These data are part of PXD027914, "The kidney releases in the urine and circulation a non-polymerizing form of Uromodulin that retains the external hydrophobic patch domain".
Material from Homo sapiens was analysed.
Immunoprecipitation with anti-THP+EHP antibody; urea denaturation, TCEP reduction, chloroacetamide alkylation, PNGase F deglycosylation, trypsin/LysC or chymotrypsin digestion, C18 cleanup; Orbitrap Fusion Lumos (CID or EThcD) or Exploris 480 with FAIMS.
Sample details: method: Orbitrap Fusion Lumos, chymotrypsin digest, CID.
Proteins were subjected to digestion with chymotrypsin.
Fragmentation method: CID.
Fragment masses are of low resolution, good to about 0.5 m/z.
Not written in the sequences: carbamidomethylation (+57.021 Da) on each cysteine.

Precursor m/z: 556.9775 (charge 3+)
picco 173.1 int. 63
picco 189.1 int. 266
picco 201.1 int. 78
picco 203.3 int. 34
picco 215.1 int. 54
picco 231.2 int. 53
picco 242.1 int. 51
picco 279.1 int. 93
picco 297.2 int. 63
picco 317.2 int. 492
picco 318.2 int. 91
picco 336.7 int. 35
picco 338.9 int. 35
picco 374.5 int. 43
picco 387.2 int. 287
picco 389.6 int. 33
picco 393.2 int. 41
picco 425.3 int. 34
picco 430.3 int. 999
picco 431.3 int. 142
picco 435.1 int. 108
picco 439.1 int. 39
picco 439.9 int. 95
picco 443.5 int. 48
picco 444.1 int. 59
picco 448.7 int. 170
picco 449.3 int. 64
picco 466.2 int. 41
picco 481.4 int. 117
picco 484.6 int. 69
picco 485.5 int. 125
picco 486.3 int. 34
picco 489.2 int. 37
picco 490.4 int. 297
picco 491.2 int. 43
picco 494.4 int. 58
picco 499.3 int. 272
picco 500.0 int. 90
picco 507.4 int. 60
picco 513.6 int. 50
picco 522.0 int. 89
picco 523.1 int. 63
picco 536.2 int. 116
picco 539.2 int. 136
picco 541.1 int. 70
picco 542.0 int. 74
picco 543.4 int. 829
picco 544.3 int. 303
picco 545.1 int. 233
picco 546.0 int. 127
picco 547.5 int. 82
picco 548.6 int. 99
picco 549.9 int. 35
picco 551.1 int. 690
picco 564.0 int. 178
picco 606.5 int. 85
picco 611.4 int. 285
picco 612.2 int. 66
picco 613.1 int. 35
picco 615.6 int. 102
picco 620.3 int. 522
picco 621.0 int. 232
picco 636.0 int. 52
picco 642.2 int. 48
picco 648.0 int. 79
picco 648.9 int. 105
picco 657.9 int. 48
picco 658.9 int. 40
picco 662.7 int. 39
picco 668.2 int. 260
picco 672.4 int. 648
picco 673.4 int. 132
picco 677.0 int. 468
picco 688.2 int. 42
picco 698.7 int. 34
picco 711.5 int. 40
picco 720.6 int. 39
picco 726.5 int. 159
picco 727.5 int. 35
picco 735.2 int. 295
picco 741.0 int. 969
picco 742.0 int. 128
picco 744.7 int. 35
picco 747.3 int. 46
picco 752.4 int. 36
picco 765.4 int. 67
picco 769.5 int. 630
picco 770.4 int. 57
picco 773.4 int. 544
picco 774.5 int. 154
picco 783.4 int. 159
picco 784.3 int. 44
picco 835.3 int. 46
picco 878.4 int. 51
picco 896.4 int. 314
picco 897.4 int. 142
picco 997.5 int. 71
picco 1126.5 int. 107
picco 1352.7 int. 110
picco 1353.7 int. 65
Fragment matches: 189.1 y2 +GL, 317.2 y3 +K, 430.3 y4 +L, 543.4 y5 +I, 672.4 y6 +E, 773.4 y7 +T, 387.2 y7 2+, 735.2 y14 2+, 201.1 b2 +SL, 466.2 b5 +GAH, 783.4 b8 +N[+0.9840]TT, 896.4 b9 +L, 448.7 b9 2+, 997.5 b10 +T, 499.3 b10 2+, 1126.5 b11 +E, 564.0 b11 2+, 620.3 b12 2+ +I, 1352.7 b13 +L, 677.0 b13 2+, 741.0 b14 2+ +K, 769.5 b15 2+ +G, 485.5 y9-H2O 2+, 765.4 b8-H2O, 878.4 b9-H2O, 439.9 b9-H2O 2+, 611.4 b12-H2O 2+, 173.1 a2, 490.4 b10-H2O 2+ or y14 3+, 551.1 precursor-H2O 3+, 431.3 y4 M+1, 544.3 y5 M+1, 673.4 y6 M+1, 774.5 y7 M+1, 784.3 b8 M+1, 897.4 b9 M+1, 1353.7 b13 M+1
Top hit: SLGAHN[+0.9840]TTLTEILKGL (0.95)
Modifications: deamidation on N6
Monoisotopic mass: 1667.9094 Da
Precursor mass error: +0.8 ppm
Explained intensity: 71%
Cleavages seen: 10 of 15
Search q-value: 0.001
Protein: Alpha-1-antichymotrypsin (SERPINA3, P01011)
Taxon: Homo sapiens
Precursor neutral mass: 1667.911 Da
Order not shown by the fragments: S1-L2, G3-H5, N6-T8